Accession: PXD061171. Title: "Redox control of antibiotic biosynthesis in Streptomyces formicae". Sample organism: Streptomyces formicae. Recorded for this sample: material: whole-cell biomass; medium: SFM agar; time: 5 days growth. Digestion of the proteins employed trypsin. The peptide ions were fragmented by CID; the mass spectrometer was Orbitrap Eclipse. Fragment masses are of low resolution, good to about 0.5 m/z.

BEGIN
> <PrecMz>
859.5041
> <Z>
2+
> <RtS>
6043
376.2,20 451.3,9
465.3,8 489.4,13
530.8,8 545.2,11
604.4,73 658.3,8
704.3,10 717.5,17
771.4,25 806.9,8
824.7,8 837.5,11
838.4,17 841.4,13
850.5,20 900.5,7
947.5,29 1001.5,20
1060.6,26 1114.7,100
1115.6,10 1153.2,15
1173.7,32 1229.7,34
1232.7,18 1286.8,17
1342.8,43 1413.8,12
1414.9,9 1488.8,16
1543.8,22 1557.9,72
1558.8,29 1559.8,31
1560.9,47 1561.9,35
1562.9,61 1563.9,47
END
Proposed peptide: (+304.21)-ALDLTELILQER (prob. 99%)
Chemical formula: C70[13C]7H133N17[15N]2O24
Precursor mass error: -0.6 ppm
Backbone bonds with an ion: 11 of 11
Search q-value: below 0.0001
Annotation: y9+ = 1114.7, b3+ = 604.4, y11+ = 1342.8, y10+ = 1229.7, b8+ = 1173.7, b6+ = 947.5, b7+ = 1060.6, y6+ = 771.4, b11+ = 1543.8, prec-H2O++ = 850.5, b1+ = 376.2, y8+ = 1001.5, b4+ = 717.5, b9+ = 1286.8, b2+ = 489.4, y4+ = 545.2, y9+ M+1 = 1115.6, b10+ = 1414.9, y5+ = 658.3, b7++ = 530.8, y7+ = 900.5